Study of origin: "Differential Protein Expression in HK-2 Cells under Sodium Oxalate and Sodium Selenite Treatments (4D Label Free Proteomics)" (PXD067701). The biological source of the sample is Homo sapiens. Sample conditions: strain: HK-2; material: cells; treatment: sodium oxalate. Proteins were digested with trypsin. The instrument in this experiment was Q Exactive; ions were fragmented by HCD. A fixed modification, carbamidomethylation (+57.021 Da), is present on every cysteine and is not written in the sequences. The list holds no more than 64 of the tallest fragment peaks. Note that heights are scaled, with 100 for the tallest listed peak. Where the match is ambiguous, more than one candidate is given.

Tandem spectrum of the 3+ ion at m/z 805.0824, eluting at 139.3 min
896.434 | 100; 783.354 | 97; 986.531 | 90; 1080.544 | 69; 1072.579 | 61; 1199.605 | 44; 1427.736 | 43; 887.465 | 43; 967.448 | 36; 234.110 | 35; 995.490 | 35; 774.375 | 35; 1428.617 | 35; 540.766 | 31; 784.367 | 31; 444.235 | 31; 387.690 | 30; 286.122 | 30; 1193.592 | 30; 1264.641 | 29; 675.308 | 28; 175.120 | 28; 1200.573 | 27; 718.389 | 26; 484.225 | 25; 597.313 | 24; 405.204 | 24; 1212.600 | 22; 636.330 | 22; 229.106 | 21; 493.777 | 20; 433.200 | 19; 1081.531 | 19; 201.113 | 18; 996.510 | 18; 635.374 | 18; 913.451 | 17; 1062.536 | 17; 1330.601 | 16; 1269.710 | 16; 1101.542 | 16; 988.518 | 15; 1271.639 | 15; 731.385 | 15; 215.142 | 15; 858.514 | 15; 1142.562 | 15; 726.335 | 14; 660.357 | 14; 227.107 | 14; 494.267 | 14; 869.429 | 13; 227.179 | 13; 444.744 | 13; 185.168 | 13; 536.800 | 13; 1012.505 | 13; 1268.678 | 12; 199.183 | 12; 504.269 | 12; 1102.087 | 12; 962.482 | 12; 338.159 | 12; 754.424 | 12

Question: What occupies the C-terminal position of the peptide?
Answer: Arginine, written R.

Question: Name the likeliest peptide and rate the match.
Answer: DHWVHVLVPMGFVIGCYLDR
Estimated probability: 99%
Runners-up: nothing close

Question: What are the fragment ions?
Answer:
- 175.120: y1
- 338.159: b5²⁺
- 387.690: b6²⁺
- 444.235: b7²⁺
- 493.777: b8²⁺
- 636.330: b11²⁺
- 675.308: b5
- 726.335: y5
- 774.375: b6
- 783.354: y6
- 869.429: b7-H2O
- 887.465: b7
- 896.434: y7
- 986.531: b8
- 995.490: y8
- 1062.536: b18²⁺
- 1142.562: y9
- 1199.605: y10
- 1271.639: b11

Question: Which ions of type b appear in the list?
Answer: b5, b6, b7, b8, b11 and b18.

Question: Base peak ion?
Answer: The peak at m/z 896.434 is the ion y7, which here means the last 7 residues (IGCYLDR), charge 1+.